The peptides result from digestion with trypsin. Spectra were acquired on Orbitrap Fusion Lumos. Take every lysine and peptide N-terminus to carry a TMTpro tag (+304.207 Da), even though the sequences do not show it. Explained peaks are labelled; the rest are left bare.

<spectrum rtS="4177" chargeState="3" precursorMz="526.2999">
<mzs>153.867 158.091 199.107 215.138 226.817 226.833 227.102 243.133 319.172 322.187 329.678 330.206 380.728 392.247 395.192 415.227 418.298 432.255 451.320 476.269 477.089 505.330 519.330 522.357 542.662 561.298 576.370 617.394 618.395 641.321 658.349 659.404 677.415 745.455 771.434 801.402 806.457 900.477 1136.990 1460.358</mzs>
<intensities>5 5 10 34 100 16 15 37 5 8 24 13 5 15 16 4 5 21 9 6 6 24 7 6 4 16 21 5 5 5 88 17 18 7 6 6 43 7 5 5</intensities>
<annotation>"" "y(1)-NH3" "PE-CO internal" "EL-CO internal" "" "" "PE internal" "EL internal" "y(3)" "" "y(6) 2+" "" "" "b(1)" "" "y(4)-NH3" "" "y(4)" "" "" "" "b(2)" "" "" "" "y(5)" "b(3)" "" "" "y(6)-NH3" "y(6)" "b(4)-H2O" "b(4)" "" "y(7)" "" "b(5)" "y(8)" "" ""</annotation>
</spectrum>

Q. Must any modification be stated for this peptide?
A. No modifications to list.

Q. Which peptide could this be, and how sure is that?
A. SLATELPEISGR - firm

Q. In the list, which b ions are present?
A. b1, b2, b3, b4 and b5.

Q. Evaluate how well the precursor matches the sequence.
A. Expected m/z 526.3004; deviation -0.9 ppm.

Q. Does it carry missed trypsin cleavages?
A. Zero missed sites.

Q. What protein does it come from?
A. JmjC domain-containing protein (yxbC, Q6MH74), residues 288 to 299.